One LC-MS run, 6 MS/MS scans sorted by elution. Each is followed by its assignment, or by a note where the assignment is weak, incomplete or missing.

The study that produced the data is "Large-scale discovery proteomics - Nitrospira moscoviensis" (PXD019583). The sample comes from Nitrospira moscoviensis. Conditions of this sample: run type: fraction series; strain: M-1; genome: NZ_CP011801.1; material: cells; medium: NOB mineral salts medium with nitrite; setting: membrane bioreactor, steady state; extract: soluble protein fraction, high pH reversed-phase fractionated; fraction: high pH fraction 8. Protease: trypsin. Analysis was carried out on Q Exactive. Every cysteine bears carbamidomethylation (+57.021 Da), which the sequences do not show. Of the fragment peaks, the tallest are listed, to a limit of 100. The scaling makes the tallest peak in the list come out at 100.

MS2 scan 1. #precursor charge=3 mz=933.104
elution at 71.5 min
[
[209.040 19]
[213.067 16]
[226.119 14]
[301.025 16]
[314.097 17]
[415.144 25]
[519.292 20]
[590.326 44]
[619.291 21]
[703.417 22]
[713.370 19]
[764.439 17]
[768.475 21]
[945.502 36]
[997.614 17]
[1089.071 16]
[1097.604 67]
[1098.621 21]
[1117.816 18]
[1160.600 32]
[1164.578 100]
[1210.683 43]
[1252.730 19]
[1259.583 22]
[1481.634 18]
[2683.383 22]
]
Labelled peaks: 415.144 [b4-NH3]; 519.292 [y5]; 590.326 [y6]; 703.417 [y7]; 945.502 [y10]; 1160.600 [y12]
Proposed peptides:
  QSTDLDGDPTTANATFNTGNAIAATATR picked at isotope +2 | tentative, 55%
Precursor neutral mass: 2796.290 Da (M+2 peak)

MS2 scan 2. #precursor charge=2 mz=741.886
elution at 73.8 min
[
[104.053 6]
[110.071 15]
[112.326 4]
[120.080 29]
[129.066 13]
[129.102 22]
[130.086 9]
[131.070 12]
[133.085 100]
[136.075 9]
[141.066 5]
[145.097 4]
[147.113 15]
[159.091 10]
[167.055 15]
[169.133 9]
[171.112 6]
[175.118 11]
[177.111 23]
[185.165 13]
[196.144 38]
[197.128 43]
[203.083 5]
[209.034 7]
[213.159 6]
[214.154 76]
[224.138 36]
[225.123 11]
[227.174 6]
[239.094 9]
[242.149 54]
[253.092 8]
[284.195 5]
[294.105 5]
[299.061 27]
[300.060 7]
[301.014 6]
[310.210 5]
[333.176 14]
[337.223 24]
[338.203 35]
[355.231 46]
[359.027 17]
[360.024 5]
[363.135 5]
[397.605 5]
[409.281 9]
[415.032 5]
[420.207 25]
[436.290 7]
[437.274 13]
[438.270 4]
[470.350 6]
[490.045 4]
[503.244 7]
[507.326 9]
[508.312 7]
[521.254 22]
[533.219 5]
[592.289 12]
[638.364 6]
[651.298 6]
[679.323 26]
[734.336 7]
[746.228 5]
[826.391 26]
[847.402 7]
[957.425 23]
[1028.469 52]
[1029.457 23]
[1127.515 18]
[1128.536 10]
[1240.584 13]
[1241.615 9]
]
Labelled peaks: 104.053 [M immonium]; 120.080 [F immonium]; 129.102 [y1-H2O]; 130.086 [y1-NH3]; 147.113 [y1]; 171.112 [int(VA)]; 185.165 [int(LV-CO)]; 203.083 [int(AM)]; 213.159 [int(LV)]; 214.154 [a2]; 224.138 [b2-H2O]; 225.123 [b2-NH3]; 227.174 [int(LL)]; 242.149 [b2]; 284.195 [int(LVA)]; 333.176 [y3]; 337.223 [b3-H2O]; 338.203 [b3-NH3]; 355.231 [b3]; 420.207 [y4]; 436.290 [b4-H2O]; 437.274 [b4-NH3]; 503.244 [y5-H2O]; 507.326 [b5-H2O]; 508.312 [b5-NH3]; 521.254 [y5]; 592.289 [y6]; 638.364 [b6-H2O]; 679.323 [y7]; 826.391 [y8]; 957.425 [y9]; 1028.469 [y10]
Proposed peptides:
  QLLVAMFSATSGEK picked at isotope +1 | confident, 99%
Backbone bonds with an ion: 11 of 13
Precursor neutral mass: 1481.757 Da (M+1 peak)

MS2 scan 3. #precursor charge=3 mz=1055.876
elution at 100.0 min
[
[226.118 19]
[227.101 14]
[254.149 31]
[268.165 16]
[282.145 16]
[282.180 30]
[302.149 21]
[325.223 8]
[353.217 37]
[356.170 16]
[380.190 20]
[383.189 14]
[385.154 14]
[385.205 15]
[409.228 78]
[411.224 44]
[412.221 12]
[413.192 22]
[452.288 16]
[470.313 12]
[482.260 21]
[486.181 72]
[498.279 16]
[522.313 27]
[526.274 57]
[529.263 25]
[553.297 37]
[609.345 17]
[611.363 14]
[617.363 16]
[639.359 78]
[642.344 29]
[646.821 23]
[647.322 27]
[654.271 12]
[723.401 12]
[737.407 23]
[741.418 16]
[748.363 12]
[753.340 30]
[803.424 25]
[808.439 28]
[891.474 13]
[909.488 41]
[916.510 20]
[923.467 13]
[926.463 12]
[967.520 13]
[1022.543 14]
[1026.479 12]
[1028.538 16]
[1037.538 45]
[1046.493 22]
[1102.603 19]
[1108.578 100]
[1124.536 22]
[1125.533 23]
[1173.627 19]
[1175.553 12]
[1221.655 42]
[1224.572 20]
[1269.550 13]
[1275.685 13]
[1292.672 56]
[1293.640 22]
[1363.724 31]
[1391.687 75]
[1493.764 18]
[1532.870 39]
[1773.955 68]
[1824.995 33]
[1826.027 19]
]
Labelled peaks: 227.101 [int(PE)]; 268.165 [int(PAV)]; 282.180 [int(PAL)]; 356.170 [b3]; 383.189 [int(DPAV)]; 385.205 [int(ALEA)]; 409.228 [y3]; 411.224 [int(PALE)]; 413.192 [b4]; 482.260 [int(PALEA)]; 486.181 [int(PESGD)]; 498.279 [a5]; 522.313 [y4]; 526.274 [b5]; 553.297 [int(PALEAA)]; 609.345 [y5]; 611.363 [a6]; 639.359 [b6]; 646.821 [b13++]; 647.322 [b13++ iso1]; 737.407 [y6]; 803.424 [y15++]; 808.439 [y7]; 891.474 [y8-H2O]; 909.488 [y8]; 1037.538 [y9]; 1108.578 [y10]; 1124.536 [b11]; 1125.533 [b11 iso1]; 1221.655 [y11]; 1275.685 [y12-NH3]; 1363.724 [y13]; 1391.687 [b14]; 1773.955 [y17]
Proposed peptides:
  FAHGIIPESGDPAVPALEAAIAQTAQSLPHR picked at isotope +1 | fairly confident, 90%
Backbone bonds with an ion: 18 of 30
Precursor neutral mass: 3164.606 Da (M+1 peak)

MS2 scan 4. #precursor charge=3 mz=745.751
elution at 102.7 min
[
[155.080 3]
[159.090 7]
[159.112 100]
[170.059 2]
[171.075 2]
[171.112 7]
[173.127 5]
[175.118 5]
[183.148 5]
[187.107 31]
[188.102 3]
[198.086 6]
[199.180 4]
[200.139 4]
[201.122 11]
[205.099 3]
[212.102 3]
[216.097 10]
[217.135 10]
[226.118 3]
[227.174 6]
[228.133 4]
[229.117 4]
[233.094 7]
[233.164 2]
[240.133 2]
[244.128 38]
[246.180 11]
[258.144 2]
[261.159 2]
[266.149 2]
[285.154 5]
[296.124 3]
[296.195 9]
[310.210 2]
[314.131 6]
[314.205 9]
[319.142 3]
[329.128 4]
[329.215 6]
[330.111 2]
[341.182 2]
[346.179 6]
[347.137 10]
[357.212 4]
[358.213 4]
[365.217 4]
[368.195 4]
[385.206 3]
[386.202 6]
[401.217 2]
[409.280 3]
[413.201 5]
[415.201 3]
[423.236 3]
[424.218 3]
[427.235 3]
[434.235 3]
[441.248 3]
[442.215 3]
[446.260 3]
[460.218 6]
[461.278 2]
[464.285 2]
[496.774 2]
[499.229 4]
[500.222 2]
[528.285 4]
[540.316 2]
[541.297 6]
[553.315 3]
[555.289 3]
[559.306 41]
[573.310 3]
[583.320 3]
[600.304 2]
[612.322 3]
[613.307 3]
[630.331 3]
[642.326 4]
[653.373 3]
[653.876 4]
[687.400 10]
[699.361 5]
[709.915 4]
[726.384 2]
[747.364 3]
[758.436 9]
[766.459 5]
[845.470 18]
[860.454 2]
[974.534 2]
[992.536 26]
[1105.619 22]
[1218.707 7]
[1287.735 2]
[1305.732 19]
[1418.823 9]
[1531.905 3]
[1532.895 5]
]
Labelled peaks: 159.112 [a2]; 171.112 [int(GL)]; 173.127 [int(LS-CO)]; 187.107 [b2]; 188.102 [int(NT-CO)]; 198.086 [int(NT-H2O)]; 199.180 [int(LL-CO)]; 200.139 [int(AK)]; 201.122 [int(LS)]; 205.099 [int(TM-CO)]; 216.097 [int(NT)]; 226.118 [b3-H2O]; 227.174 [int(LL)]; 228.133 [int(LN)]; 229.117 [int(EV)]; 233.094 [int(TM)]; 233.164 [int(LF-CO)]; 244.128 [b3]; 246.180 [y2]; 261.159 [int(LF)]; 285.154 [int(GLN)]; 296.124 [int(PSE-H2O)]; 296.195 [int(LLS-H2O)]; 314.131 [int(PSE)]; 314.205 [int(LLS)]; 329.128 [int(NTM-H2O)]; 329.215 [a4]; 346.179 [int(TML)]; 347.137 [int(NTM)]; 357.212 [b4]; 358.213 [int(MLL)]; 386.202 [int(GLNT)]; 413.201 [int(PSEV)]; 423.236 [y8++]; 434.235 [int(FSAK)]; 460.218 [int(LNTM)]; 496.774 [y9++]; 541.297 [y5-H2O]; 553.315 [y10++]; 559.306 [y5]; 653.373 [y12++]; 653.876 [y12++ iso1]; 687.400 [y6]; 709.915 [y13++]; 758.436 [y7]; 766.459 [y14++]; 845.470 [y8]; 974.534 [y9-H2O]; 992.536 [y9]; 1105.619 [y10]; 1218.707 [y11]; 1287.735 [y12-H2O]; 1305.732 [y12]; 1418.823 [y13]; 1531.905 [y14]
Proposed peptides:
  SVGLNTMLLSILFSAKPSEVK picked at isotope +1 | confident, 98%
Backbone bonds with an ion: 14 of 20
Precursor neutral mass: 2234.231 Da (M+1 peak)

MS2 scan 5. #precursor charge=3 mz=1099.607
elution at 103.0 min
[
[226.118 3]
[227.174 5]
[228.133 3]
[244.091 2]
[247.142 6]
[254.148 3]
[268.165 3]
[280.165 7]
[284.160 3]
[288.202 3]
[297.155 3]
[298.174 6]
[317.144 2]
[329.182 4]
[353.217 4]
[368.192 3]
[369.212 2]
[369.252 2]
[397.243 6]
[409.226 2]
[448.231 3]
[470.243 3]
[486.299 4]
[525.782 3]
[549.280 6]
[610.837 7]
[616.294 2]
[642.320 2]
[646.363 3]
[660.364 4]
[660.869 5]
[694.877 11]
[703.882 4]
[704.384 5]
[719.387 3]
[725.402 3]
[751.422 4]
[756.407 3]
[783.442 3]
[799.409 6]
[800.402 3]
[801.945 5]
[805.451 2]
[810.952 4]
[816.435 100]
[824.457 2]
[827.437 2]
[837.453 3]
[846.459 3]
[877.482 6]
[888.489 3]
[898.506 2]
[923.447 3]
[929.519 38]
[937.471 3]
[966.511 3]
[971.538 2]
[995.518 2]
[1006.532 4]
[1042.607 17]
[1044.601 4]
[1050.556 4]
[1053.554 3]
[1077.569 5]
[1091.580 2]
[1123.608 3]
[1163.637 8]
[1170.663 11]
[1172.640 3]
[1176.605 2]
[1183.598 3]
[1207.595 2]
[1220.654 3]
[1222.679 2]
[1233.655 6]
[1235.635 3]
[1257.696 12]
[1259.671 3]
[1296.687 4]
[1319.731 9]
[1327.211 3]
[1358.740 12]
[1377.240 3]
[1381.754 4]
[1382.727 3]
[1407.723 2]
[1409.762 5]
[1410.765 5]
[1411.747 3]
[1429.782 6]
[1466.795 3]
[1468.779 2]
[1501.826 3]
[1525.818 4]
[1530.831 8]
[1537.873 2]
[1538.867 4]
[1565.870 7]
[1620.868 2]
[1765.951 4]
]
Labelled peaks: 227.174 [int(LI)]; 247.142 [b2]; 268.165 [int(IPG)]; 280.165 [int(PSI-H2O)]; 284.160 [int(VPS)]; 298.174 [int(PSI)]; 317.144 [int(TSQ)]; 329.182 [int(SQI)]; 369.212 [int(PGLT)]; 397.243 [int(VPSI)]; 448.231 [y3]; 525.782 [b10-H2O++]; 549.280 [y4]; 719.387 [y6]; 725.402 [b14-NH3++]; 783.442 [b15++]; 799.409 [y7-NH3]; 816.435 [y7]; 929.519 [y8]; 971.538 [b9]; 1042.607 [y9]; 1050.556 [b10-H2O]; 1170.663 [y10]; 1183.598 [b11]; 1257.696 [y11]; 1296.687 [b12]; 1327.211 [y25++]; 1358.740 [y12]; 1409.762 [b13]; 1410.765 [b13 iso1]; 1411.747 [y13-H2O]; 1429.782 [y13]; 1466.795 [b14]; 1530.831 [y14]; 1537.873 [a15]; 1538.867 [a15 iso1]; 1565.870 [b15]; 1765.951 [b17]
Proposed peptides:
  FVPSIVGDRPDLIGVSITATSQIIPGLTLCR picked at isotope +1 | confident, 99%
Backbone bonds with an ion: 19 of 30
Precursor neutral mass: 3295.799 Da (M+1 peak)

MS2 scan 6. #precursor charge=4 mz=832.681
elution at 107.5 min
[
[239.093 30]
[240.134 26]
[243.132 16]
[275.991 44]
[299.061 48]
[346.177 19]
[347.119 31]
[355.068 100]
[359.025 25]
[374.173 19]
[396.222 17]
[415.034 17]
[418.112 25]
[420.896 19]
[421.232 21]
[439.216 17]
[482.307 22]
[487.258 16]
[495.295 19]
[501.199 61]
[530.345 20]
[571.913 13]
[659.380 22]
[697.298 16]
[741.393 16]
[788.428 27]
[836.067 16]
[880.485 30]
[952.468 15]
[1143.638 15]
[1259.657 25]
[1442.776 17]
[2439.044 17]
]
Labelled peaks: 240.134 [b3-H2O]; 530.345 [y5]; 659.380 [y6]; 788.428 [y7]; 1143.638 [y10]; 1442.776 [y13]
Proposed peptides:
  GTVPFTPAVQVYYAFNEALDELLEEGVAKR picked at isotope +1 | tentative, 55%
Precursor neutral mass: 3326.695 Da (M+1 peak)